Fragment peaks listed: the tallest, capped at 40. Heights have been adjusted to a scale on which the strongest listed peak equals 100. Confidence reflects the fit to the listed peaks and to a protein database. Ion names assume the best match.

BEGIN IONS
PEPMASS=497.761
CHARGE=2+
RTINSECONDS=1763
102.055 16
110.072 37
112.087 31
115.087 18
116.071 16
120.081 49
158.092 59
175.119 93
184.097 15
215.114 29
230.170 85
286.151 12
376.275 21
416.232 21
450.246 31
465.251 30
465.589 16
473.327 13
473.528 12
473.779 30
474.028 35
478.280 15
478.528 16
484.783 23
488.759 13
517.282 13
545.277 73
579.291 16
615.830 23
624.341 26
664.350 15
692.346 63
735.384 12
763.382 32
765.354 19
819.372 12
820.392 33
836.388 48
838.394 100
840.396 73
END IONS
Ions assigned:
- 175.119: y1 +R
- 450.246: y4 +FAG
- 579.291: y5 +E
- 416.232: b2 +(+229.16)-GE
- 545.277: b3 +E
- 692.346: b4 +F
- 763.382: b5 +A
- 158.092: y1-NH3
- 215.114: y2-NH3
- 286.151: y3-NH3
- 517.282: a3
- 664.350: a4
- 735.384: a5
- 488.759: precursor-H2O^2+
- 102.055: immonium E
- 112.087: immonium R-NH3
- 120.081: immonium F
- 230.170: cleaved tag
First choice: (+229.16)-GEEFAGR
Estimated confidence: high
Mods: a TMT 6/10/11-plex tag on the N-terminus; Calculated mass: 993.5082 Da; Cleavages seen: 5 of 6; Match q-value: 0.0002; Order not fixed by the main ion series: G1-E2

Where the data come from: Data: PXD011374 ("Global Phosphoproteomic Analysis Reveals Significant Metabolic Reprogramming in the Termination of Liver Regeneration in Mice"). Organism of origin: Mus musculus. Sample conditions: material: liver; extract: phosphopeptides (IMAC enrichment). Proteins were digested with trypsin. The fragmentation method was HCD, and the measurements were made on Q Exactive Plus.